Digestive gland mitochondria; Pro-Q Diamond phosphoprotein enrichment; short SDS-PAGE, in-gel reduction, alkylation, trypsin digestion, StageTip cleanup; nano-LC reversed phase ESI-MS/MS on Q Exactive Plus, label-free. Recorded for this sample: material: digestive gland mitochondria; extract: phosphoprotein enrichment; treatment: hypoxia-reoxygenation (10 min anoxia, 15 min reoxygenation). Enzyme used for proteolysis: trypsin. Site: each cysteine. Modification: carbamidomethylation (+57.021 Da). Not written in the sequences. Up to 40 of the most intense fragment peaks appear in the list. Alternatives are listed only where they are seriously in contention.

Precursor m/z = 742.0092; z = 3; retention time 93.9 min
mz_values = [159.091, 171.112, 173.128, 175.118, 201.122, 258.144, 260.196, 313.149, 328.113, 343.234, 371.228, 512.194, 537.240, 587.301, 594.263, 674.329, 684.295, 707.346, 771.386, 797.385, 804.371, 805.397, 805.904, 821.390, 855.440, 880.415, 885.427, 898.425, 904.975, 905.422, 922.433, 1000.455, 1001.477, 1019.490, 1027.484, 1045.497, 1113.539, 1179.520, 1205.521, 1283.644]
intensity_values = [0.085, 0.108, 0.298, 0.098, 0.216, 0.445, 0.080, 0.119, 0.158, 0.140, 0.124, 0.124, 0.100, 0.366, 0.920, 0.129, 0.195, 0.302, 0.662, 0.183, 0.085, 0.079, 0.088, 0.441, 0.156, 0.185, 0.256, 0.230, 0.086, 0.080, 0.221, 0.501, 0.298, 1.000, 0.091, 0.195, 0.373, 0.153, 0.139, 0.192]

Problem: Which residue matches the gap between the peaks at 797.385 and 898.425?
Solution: The separation is 101.040, consistent with threonine (T) at residue mass 101.048.

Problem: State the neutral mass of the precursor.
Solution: 2223.006 Da, obtained as 3 × (m/z − 1.00728).

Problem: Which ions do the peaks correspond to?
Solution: 175.118 y1, 537.240 y4, 594.263 y5, 707.346 y6, 821.390 y7, 922.433 y8, 1019.490 y9, 1179.520 y10, 684.295 b6, 797.385 b7, 898.425 b8, 1045.497 b9, 1205.521 b10, 804.371 y7-NH3, 1001.477 y9-H2O, 880.415 b8-H2O, 1027.484 b9-H2O, 171.112 internal-LG, 313.149 internal-PTN

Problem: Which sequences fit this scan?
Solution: KDGYGYLTFCPTNLGTTCR (99%)

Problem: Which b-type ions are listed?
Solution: b6, b7, b8, b9 and b10.

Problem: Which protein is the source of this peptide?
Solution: E2.7.3.3 (MEDL_47890, A0A8S3TNL7), residues 623 to 641 (not unique: other genes encoding it, 1).

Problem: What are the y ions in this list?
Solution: y1, y4, y5, y6, y7, y8, y9 and y10.